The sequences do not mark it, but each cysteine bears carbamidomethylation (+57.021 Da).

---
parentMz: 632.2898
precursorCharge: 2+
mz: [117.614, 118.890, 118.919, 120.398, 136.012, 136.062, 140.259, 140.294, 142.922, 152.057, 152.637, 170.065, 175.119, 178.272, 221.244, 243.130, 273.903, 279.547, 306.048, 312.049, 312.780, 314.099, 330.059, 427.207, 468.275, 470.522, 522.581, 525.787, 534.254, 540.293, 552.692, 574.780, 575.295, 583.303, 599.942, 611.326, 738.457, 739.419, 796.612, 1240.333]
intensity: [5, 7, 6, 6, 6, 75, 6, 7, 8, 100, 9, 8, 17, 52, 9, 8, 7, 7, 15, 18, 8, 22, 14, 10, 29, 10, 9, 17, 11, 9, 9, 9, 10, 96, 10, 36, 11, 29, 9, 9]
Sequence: DDT(ph)LKAIHDR
Confidence: 0.99
Mods: phosphorylation on T3 | Chemical formula: C49H83N16O21P | Calculated mass: 1262.5656 Da | Matched intensity: 37% | Bond coverage: 6 of 9 | Measured neutral mass: 1262.565 Da | Order taken from the database: D2-L4, H8-D9
Assignments:
ion	m/z
prec-H3PO4²⁺	583.303
y5	611.326
y8-H3PO4²⁺	468.275
y6	739.419
b3-H3PO4	314.099
y1	175.119
y9-H3PO4²⁺	525.787
y3	427.207
y4	540.293
y9²⁺	574.780

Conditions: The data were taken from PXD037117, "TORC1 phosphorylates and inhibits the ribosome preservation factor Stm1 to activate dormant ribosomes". Species in the dataset: Saccharomyces cerevisiae and Homo sapiens. Sample details: extract: phosphopeptides (Fe(III)-IMAC enrichment). Spectra from Orbitrap Fusion Lumos.